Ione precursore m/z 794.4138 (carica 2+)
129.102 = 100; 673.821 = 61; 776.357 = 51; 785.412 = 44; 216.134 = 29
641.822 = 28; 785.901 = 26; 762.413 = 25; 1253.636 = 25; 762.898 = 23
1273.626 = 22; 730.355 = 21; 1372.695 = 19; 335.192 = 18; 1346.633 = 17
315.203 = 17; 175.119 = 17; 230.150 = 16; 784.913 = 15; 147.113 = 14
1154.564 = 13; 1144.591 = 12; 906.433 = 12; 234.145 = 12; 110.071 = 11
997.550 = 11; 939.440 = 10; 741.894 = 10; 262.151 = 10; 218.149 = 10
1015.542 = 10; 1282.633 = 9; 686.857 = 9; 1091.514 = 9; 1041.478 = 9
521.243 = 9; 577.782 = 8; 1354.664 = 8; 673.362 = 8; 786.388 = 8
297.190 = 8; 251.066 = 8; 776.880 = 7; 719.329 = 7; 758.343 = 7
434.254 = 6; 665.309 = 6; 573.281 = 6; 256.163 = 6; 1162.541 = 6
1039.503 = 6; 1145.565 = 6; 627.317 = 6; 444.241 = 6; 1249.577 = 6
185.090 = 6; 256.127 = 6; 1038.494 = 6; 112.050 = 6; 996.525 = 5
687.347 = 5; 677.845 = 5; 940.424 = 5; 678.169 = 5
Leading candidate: KLPSAGQGANDM[Oxidation]ALAK
Conf.: 0.99
Modified residues: oxidation on M12
Chemical formula: C66H114N20O23S
Monoisotopic mass: 1586.8086 Da
Bonds covered: 9 of 15
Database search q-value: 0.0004
From protein: Cytospin-A (SPECC1L, Q69YQ0)
Organism: Homo sapiens
Annotated peaks: y1 (147.11); y2 (218.15); y9 (906.43); y11 (1091.51); y12 (1162.54); y13 (1249.58); y14 (1346.63); y14^2+ (673.82); y15^2+ (730.36); b11 (1039.50); y1-H2O (129.10); y14-CH4SO (1282.63); y14-CH4SO^2+ (641.82); y14-NH3^2+ (665.31); parent-CH4SO^2+ (762.41); parent-H2O^2+ (785.41); parent-NH3^2+ (785.90); internal PSA (256.13); internal ALA (256.16)

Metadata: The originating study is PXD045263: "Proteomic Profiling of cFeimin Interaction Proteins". Derived from Homo sapiens. Sample details: strain: HSkMC; material: skeletal muscle cells; genotype: overexpression of Flag-tagged cFeimin; treatment: adenoviral infection; bait Flag-cFeimin; time: 48 h differentiation; extract: anti-Flag (DYKDDDK) agarose pull-down; fraction: gel region 75-150 kDa. Enzyme: trypsin. The fragmentation method was HCD, and the measurements were made on Orbitrap Fusion.